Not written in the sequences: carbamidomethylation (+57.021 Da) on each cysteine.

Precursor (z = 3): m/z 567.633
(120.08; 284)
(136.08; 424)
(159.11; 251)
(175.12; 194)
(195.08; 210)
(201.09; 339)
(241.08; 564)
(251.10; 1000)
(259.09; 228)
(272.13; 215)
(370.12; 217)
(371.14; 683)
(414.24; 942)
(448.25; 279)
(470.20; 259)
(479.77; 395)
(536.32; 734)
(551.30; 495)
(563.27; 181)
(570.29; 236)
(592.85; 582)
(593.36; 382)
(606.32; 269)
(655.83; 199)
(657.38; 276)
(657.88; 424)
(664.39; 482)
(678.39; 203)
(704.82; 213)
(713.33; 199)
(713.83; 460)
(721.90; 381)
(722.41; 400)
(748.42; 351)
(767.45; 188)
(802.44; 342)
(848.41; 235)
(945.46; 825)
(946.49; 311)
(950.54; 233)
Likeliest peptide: EEEELLRPVTTTQR
Reliability: 99%
Calculated mass: 1699.8741 Da
From protein: Titin (Ttn, A2ASS6)
Protein positions: 33990-34003
Species: Mus musculus
Precursor neutral mass: 1699.877 Da
Order not shown by the fragments: P8-V9, T10-Q13
Fragment matches:
- 175.12: y1
- 241.08: b2-H2O
- 259.09: b2
- 370.12: b3-H2O
- 479.77: y8++
- 536.32: y9++
- 592.85: y10++
- 606.32: y5
- 657.38: y11++
- 657.88: y11++ isotope
- 721.90: y12++
- 722.41: y12++ isotope
- 802.44: y7

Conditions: The biological source of the sample is Mus musculus. Sample conditions: material: retina; genotype: Pde6b rd10 homozygous; health: retinitis pigmentosa model; time: postnatal day 38; setting: dark rearing to postnatal day 28, then cyclic light rearing for 9 days; sex: female. Protein digestion was performed with trypsin. Spectra were acquired by HCD fragmentation; the instrument was Q Exactive.